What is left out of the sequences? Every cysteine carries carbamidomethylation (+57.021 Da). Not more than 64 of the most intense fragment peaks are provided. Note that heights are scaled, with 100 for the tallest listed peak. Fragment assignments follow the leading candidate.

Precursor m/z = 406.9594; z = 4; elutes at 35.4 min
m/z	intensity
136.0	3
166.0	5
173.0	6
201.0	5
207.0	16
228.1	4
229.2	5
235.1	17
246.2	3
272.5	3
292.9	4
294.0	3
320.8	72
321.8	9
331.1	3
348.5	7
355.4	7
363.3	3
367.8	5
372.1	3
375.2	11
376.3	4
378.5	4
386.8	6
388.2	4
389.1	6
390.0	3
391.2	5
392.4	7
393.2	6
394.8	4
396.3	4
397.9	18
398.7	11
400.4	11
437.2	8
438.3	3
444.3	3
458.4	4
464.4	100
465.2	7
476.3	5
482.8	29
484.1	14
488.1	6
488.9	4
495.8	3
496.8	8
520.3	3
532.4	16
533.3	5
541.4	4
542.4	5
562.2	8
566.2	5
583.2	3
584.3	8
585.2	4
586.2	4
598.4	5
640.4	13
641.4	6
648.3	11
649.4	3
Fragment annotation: 464.4 -> b8++, 437.2 -> y3-NH3, 438.3 -> y3-NH3 iso1
Assignment: LACLKVWGRSCM(+15.99)K
Certainty: probable, 90%
PTMs: oxidation on M12; Chemical formula: C69H117N21O18S3; Monoisotopic mass: 1623.8048 Da; Explained intensity: 19%; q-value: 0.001; Protein: F-box only protein 9 (Fbxo9, Q8BK06); Protein positions: 225-237; Taxon: Mus musculus; Order taken from the database: L1-G8, R9-K13

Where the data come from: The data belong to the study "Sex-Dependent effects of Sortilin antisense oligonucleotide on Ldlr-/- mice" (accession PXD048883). Material from Mus musculus was analysed. Recorded for this sample: material: aortic arch; genotype: Ldlr knockout; medium: high-fat diet; time: 15 weeks of treatment; treatment: control antisense oligonucleotide (ASO-CT). Enzyme used for proteolysis: trypsin. Fragmentation by CID; spectra measured on Orbitrap Fusion Lumos. Low-resolution MS/MS; allow 0.5 m/z on fragment masses.